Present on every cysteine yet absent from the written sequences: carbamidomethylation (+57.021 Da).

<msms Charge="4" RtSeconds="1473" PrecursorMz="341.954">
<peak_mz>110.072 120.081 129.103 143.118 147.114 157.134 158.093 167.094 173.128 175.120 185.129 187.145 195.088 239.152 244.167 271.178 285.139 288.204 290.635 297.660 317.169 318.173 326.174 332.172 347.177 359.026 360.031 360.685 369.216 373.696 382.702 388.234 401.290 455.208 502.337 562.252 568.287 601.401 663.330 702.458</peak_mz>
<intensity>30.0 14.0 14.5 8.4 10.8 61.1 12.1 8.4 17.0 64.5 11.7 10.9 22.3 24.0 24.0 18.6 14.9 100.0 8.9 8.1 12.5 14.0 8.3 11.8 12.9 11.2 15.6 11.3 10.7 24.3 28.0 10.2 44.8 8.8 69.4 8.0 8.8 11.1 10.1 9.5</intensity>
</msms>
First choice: ALGHFHTVTLLR 99%
Modified residues: none
Molecular formula: C63H101N19O15
Backbone bonds with an ion: 7 of 11
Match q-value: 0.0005
Source protein: Basement membrane-specific heparan sulfate proteoglycan core protein (HSPG2, P98160)
Location: 3753-3764
Organism: Homo sapiens
Termini: one end was not made by the enzyme
Order not shown by the fragments: A1-L2, G3-H6
Fragment assignments: 110.072 [imm H]; 120.081 [imm F]; 157.134 [a2+]; 158.093 [y1-NH3+]; 167.094 [int GH-CO]; 175.120 [y1+]; 185.129 [b2+]; 195.088 [int GH]; 271.178 [y2-NH3+]; 288.204 [y2+]; 332.172 [b6++]; 373.696 [b7-H2O++]; 382.702 [b7++]; 401.290 [y3+]; 502.337 [y4+]; 601.401 [y5+]; 663.330 [b6+]; 702.458 [y6+]

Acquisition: Source species: Homo sapiens. Experimental condition: material: kidney biopsy, formalin-fixed paraffin-embedded; clinical group: focal segmental glomerulosclerosis (children). Peptides were generated by digestion with trypsin. Recorded with HCD fragmentation (instrument: Q Exactive HF).